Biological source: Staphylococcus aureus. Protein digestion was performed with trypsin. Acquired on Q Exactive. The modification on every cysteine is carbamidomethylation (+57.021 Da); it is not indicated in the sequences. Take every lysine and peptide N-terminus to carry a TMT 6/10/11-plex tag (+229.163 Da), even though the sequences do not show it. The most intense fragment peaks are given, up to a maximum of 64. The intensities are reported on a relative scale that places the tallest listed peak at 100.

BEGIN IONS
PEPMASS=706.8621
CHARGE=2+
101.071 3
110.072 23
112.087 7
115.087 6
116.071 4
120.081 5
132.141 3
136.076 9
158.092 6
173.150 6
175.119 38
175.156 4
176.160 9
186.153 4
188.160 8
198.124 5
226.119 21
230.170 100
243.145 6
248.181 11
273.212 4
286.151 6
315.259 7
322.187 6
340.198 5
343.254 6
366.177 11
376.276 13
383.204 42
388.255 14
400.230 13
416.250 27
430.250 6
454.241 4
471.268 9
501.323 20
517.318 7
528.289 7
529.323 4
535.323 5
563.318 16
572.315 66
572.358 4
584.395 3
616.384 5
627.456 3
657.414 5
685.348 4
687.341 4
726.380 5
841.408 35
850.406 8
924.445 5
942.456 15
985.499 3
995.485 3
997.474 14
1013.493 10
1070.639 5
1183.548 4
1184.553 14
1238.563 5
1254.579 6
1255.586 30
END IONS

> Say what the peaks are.
| m/z | ion |
|---|---|
| 175.119 | y1 +R |
| 400.230 | y3 +PQ |
| 471.268 | y4 +A |
| 572.315 | y5 +T |
| 687.341 | y6 +D |
| 850.406 | y7 +Y |
| 997.474 | y8 +F |
| 416.250 | b1 +W |
| 563.318 | b2 +F |
| 726.380 | b3 +Y |
| 841.408 | b4 +D |
| 942.456 | b5 +T |
| 1013.493 | b6 +A |
| 158.092 | y1-NH3 |
| 286.151 | y2-NH3 |
| 383.204 | y3-NH3 |
| 454.241 | y4-NH3 |
| 924.445 | b5-H2O |
| 995.485 | b6-H2O |
| 388.255 | a1 |
| 535.323 | a2 |
| 985.499 | a6 |
| 198.124 | internal-PQ-CO |
| 226.119 | internal-PQ |
| 101.071 | Imm-Q |
| 112.087 | Imm-R-NH3 |
| 120.081 | Imm-F |
| 136.076 | Imm-Y |
| 230.170 | tag ion |

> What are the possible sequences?
WFYDTAPQR (confident, 99%)

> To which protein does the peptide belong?
Acyl-CoA thioesterase (EIG94_09320, A0AB74E7U8), residues 142 to 150 (shared; other genes: 4).

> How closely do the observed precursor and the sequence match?
Calc. m/z 706.8616, error +0.6 ppm.